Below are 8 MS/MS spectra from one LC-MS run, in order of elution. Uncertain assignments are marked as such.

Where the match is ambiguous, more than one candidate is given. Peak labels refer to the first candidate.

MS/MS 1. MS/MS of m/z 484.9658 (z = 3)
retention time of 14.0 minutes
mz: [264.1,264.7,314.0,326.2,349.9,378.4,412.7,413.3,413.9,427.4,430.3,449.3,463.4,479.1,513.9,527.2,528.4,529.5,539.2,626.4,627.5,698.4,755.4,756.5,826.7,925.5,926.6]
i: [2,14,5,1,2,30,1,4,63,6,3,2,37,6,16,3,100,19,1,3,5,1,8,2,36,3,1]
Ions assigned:
ion	m/z
y_2	463.4
b_3	527.2
prec-H2O^3	479.1
ID: (tmt)-IALTQSFSK(tmt), very high

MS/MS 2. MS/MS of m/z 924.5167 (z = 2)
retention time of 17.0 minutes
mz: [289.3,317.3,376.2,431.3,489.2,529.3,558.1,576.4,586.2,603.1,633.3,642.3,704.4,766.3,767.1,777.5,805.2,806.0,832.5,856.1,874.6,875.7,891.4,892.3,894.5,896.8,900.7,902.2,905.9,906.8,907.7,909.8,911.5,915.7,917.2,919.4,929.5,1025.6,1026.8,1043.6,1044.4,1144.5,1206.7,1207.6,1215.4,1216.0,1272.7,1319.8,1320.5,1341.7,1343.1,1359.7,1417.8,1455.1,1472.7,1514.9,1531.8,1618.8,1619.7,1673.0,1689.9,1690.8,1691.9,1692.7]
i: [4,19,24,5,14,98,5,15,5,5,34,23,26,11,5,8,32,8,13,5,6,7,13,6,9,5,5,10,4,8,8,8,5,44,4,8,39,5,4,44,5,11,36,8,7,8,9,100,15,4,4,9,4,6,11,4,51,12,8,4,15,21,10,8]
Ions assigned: nothing assigned
ID: unknown

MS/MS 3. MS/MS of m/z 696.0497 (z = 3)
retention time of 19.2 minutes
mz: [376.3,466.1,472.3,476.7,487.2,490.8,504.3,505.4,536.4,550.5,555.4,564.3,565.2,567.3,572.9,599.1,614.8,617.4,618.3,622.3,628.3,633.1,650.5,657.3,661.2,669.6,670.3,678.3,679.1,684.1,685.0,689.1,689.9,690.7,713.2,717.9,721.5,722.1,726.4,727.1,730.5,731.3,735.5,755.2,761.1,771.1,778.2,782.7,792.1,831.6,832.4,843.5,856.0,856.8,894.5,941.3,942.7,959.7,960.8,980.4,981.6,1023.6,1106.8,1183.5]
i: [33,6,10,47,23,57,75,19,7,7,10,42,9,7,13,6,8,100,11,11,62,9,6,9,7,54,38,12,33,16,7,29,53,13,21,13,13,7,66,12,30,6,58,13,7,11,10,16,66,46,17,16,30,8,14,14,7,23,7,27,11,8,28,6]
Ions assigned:
ion	m/z
y_1	376.3
y_2	504.3
y_3	617.4
y_4	730.5
y_5	831.6
y_6	959.7
y_7	1106.8
y_8^2	622.3
b_6	843.5
b_7	980.4
b_7^2	490.8
b_8^2	564.3
b_9^2	628.3
b_10^2	679.1
b_11^2	735.5
b_12^2	792.1
b_13^2	856.0
b_8-H2O^2	555.4
b_11-H2O^2	726.4
a_4	661.2
y_2+i	505.4
y_3+i	618.3
y_4+i	731.3
y_5+i	832.4
y_6+i	960.8
b_7+i	981.6
ID: (tmt)-DNTEPGHFQTLLQK(tmt), very high

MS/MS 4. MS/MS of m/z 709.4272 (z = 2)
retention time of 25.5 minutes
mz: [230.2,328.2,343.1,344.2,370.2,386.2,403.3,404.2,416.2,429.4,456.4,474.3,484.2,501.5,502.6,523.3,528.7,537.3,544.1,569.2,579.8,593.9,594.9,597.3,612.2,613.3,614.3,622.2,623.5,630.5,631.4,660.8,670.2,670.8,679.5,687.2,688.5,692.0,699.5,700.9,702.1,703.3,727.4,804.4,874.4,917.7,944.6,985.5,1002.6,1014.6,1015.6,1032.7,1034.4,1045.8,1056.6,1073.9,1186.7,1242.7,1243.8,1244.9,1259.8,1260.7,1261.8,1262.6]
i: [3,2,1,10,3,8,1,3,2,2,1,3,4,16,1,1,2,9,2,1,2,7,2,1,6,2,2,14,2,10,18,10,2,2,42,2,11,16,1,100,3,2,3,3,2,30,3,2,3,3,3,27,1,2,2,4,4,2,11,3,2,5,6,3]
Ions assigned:
ion	m/z
y_4	416.2
y_7	804.4
y_8	917.7
y_9	1032.7
b_1	386.2
b_2	501.5
b_3	614.3
b_4	727.4
b_6	1002.6
b_7^2	537.3
b_8	1186.7
b_9	1243.8
y_3-NH3	328.2
y_9-H2O	1014.6
y_9-NH3	1015.6
b_2-NH3	484.2
prec-H2O^2	700.9
b_2+i	502.6
b_9+i	1244.9
ID: (tmt)-RDLLFQALGR, very high

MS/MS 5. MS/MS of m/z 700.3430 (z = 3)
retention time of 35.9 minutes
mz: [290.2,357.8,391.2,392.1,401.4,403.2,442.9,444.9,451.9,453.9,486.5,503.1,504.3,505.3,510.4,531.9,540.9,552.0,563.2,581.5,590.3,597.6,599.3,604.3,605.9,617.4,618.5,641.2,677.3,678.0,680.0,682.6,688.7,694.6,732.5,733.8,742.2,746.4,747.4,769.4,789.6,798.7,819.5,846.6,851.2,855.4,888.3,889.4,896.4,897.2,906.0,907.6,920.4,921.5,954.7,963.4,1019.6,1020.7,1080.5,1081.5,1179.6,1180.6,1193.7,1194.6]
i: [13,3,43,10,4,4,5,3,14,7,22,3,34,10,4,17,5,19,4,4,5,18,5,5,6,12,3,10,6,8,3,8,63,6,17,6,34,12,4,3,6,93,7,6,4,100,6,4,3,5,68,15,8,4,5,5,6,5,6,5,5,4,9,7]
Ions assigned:
ion	m/z
y_2	290.2
y_3	391.2
y_4	504.3
y_5	617.4
y_6	746.4
y_7^2	453.9
y_8	1019.6
y_8^2	510.4
y_9	1179.6
y_9^2	590.3
y_10^2	641.2
b_3	604.3
b_4	732.5
b_5	819.5
b_6	920.4
b_7	1080.5
b_7^2	540.9
b_8	1193.7
b_8^2	597.6
b_9^2	677.3
b_10^2	742.2
y_5-H2O	599.3
b_7-H2O^2	531.9
b_13-H2O^2	896.4
y_13^2 or b_11^2	798.7
y_14^2 or b_12^2	855.4
y_3+i	392.1
y_4+i	505.3
y_5+i	618.5
y_6+i	747.4
b_6+i	921.5
y_8+i	1020.7
b_7+i	1081.5
y_9+i	1180.6
b_8+i	1194.6
ID: (tmt)-C(cam)LTQSTC(cam)LC(cam)ELLTDR, very high

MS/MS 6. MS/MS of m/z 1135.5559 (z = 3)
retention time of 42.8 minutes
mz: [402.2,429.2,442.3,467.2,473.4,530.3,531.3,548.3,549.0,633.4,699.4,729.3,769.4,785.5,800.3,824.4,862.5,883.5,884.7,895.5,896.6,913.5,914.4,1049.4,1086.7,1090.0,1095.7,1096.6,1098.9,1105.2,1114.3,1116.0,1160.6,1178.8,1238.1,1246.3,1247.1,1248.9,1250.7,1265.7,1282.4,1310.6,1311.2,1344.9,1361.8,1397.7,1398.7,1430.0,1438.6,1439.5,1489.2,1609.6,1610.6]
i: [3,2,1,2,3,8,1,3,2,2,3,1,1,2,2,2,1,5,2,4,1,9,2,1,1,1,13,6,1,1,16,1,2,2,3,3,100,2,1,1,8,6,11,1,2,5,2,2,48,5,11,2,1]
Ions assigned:
ion	m/z
y_2	473.4
y_4	699.4
y_6	883.5
y_8	1095.7
y_8^2	548.3
y_10	1265.7
y_20^2	1114.3
y_23^2	1247.1
y_24^2	1282.4
y_28^2	1438.6
y_29^2	1489.2
b_4	429.2
b_5	530.3
b_8	785.5
b_10	913.5
b_13	1178.8
b_9-H2O	824.4
b_10-H2O	895.5
b_5+i	531.3
y_6+i	884.7
b_10-H2O+i	896.6
b_10+i	914.4
y_8+i	1096.6
ID: (ac)-AALMTPGTGAPPAPGDFSGEGSQGLPDPSPEPK(tmt), high

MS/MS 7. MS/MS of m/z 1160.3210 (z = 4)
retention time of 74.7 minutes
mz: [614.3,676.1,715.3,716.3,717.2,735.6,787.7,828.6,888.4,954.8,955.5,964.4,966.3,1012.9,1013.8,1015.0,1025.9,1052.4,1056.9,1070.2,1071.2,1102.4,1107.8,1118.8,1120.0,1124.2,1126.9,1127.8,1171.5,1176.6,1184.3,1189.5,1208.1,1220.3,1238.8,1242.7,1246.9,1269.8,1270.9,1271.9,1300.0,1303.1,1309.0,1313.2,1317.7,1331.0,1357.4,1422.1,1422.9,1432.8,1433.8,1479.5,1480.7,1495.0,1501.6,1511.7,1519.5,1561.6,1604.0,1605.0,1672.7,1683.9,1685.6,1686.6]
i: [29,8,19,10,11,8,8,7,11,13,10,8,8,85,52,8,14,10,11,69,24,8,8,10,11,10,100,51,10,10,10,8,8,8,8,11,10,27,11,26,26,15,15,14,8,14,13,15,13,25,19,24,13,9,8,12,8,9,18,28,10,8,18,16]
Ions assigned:
ion	m/z
y_4	735.6
y_7	1052.4
y_8	1189.5
y_12^2	828.6
y_16^2	1012.9
y_18^2	1126.9
y_19^2	1176.6
y_26^2	1604.0
y_27^2	1685.6
b_4	614.3
b_5	715.3
b_11	1269.8
b_12	1432.8
y_6-NH3	888.4
b_13-H2O	1501.6
b_29-H2O^2	1672.7
b_5+i	716.3
b_11+i	1270.9
b_12+i	1433.8
ID: (tmt)-LGTITPDGADVYSYDEDDMVLDPSLAEHLSHFGIDMLK(tmt), high

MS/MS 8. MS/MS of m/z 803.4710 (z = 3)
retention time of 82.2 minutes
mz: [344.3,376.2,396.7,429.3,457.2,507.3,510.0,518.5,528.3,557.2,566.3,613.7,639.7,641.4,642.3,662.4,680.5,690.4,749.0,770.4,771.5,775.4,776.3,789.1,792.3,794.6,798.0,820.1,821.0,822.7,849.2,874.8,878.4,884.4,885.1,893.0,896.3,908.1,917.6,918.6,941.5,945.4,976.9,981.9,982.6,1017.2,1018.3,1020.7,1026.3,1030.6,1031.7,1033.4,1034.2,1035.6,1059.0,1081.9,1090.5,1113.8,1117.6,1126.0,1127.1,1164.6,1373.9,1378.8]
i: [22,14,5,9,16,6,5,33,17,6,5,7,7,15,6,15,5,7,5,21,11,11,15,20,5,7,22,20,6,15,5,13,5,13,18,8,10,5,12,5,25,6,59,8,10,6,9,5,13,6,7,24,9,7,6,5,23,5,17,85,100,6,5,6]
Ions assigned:
ion	m/z
y_1	376.2
y_4^2	396.7
y_6	1035.6
y_6^2	518.5
y_7	1164.6
y_9	1378.8
y_11^2	820.1
y_12^2	884.4
y_13^2	941.5
y_14^2	976.9
y_15^2	1033.4
b_1	344.3
b_2	457.2
b_3	528.3
b_4	641.4
b_5	770.4
b_6	917.6
b_7	1030.6
b_8^2	566.3
b_10	1373.9
b_15^2	1017.2
y_3-NH3	662.4
y_4-NH3	775.4
b_8-H2O^2	557.2
a_2	429.3
b_4+i	642.3
b_5+i	771.5
b_6+i	918.6
ID: (tmt)-NIAIEFLTLENEIFRK(tmt), very high

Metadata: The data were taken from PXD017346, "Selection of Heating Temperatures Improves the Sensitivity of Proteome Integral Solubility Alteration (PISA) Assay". Material from Homo sapiens was analysed. Lysates reduced (TCEP), alkylated (iodoacetamide), SP3 on-bead Lys-C/trypsin digestion, TMT labelling, pooling, high-pH reversed-phase fractionation into 24 fractions; LC-MS/MS with FAIMS on Orbitrap Fusion. Recorded for this sample: material: cell line lysate. Enzyme used for proteolysis: trypsin. Instrument: Orbitrap Fusion, CID. Low-resolution MS/MS; allow 0.5 m/z on fragment masses.